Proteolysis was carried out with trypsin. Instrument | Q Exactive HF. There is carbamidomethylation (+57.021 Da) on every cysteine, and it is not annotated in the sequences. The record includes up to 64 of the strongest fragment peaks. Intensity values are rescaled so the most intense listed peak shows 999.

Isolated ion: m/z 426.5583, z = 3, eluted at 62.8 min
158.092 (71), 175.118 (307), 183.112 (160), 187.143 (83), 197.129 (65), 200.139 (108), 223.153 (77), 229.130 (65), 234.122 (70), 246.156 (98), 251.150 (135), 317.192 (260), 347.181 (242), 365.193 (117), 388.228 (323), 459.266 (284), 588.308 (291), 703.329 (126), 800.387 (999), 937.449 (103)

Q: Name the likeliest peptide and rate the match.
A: LNIHPDEAAAAR
Confidence: very strong, 99%

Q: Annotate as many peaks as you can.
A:
* 158.092 = y1-NH3
* 175.118 = y1
* 200.139 = a2
* 223.153 = internal-IH-CO
* 229.130 = y2-NH3
* 246.156 = y2
* 251.150 = internal-IH
* 317.192 = y3
* 365.193 = internal-NIH
* 388.228 = y4
* 459.266 = y5
* 588.308 = y6
* 703.329 = y7
* 800.387 = y8
* 937.449 = y9

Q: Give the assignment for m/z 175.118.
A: Ion y1 is the peak at m/z 175.118: the last residue (R), charge 1+.

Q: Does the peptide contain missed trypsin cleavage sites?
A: Missed cleavages: none.